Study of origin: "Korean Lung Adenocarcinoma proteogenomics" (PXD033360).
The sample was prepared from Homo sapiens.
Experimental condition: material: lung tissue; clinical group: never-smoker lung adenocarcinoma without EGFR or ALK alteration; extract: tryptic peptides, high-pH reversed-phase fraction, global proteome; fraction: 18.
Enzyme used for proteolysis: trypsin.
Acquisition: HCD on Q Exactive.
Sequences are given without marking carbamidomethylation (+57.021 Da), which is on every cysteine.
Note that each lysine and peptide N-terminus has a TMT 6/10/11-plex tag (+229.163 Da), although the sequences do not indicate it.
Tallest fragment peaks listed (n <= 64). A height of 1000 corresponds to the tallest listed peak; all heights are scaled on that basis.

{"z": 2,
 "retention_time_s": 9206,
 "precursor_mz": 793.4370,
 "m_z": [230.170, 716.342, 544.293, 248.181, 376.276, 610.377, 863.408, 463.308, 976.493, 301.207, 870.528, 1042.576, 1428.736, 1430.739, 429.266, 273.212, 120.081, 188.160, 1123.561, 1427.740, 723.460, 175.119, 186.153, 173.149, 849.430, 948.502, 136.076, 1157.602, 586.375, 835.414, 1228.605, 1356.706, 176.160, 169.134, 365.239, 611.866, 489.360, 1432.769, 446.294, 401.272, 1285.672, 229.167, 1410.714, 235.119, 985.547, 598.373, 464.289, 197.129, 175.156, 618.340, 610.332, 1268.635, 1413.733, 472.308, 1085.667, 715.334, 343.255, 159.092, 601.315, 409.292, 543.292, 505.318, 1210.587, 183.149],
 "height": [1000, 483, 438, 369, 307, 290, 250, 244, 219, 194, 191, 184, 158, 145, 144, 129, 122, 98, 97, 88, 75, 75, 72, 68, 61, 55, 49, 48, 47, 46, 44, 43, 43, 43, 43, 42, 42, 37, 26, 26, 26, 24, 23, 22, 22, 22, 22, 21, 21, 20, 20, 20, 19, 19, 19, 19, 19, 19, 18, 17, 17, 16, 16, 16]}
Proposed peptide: AQDGDFIFSK
Estimated confidence: near certain, 99%
Mods: only the fixed ones | Formula: C67[13C]8H114N14[15N]2O21 | Matched intensity: 70% | Cleavages seen: 9 of 9 | Source protein: Prostaglandin F2 receptor negative regulator (PTGFRN, Q9P2B2) | Residues: 483-492 | Protein's organism: Homo sapiens | Observed mass: 1584.859 Da | Residues whose order the peaks leave open: none
Peak identities: Imm-F at 120.081, cleaved tag at 230.170, a1 at 273.212, b1 at 301.207, y1 at 376.276, a2 at 401.272, b2 at 429.266, y2 at 463.308, b3 at 544.293, b4 at 601.315, y3 at 610.377, b5 at 716.342, y4 at 723.460, a6 at 835.414, b6 at 863.408, y5 at 870.528, a7 at 948.502, b7 at 976.493, y6 at 985.547, y7 at 1042.576, b8 at 1123.561, y8 at 1157.602, b9 at 1210.587, y9-NH3 at 1268.635, y9 at 1285.672